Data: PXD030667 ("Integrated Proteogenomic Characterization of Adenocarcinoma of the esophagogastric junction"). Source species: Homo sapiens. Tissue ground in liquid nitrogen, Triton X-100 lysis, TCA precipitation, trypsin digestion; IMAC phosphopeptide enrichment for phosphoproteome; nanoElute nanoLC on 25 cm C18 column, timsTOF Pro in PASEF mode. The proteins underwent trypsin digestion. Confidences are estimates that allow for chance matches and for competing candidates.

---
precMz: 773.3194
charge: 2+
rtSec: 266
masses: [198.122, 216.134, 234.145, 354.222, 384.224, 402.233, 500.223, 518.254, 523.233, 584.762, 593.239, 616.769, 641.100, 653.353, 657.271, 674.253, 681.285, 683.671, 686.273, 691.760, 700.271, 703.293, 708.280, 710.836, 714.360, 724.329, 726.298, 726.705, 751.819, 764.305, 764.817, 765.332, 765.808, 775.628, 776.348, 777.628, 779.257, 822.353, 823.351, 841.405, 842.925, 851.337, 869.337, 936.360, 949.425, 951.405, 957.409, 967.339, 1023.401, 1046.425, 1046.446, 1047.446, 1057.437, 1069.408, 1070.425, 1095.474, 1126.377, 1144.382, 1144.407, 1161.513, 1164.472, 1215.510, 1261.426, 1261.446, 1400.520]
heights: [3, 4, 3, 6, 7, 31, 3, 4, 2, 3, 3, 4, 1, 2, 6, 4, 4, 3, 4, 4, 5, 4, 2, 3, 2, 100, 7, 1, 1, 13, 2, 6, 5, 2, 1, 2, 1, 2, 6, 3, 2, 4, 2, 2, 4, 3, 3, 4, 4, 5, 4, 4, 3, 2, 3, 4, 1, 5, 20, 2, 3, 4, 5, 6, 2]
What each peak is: y2-H2O (216.134); y2 (234.145); b3-H3PO4 (354.222); y4-H2O (384.224); y4 (402.233); b4 (523.233); b5-NH3 (593.239); y13-H2O^2 (686.273); b13-NH3^2 (691.760); b13^2 (700.271); b6-NH3 (708.280); b7-H3PO4 (714.360); precursor-H3PO4^2 (724.329); precursor-H2O^2 (764.305); precursor-NH3^2 (764.817); b8-H2O (851.337); b8 (869.337); y9 (936.360); y10 (1023.401); b10-H3PO4 (1046.425); b10-H2O (1126.377); b10 (1144.407); y12 (1261.446)
Candidates, best first:
1. RKS[Phospho]ASDSGC[Carbamidomethyl]DPASK	probable
PTMs: phosphorylation on S3 and carbamidomethylation on C9
Formula: C56H97N20O27PS
Precursor mass error: -3.1 ppm
Explained intensity: 63%
Bonds covered: 7 of 13
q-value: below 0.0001
From protein: Lysine-specific demethylase 3B (KDM3B, Q7LBC6)
Position in protein: 287-300
Observed mass: 1544.624 Da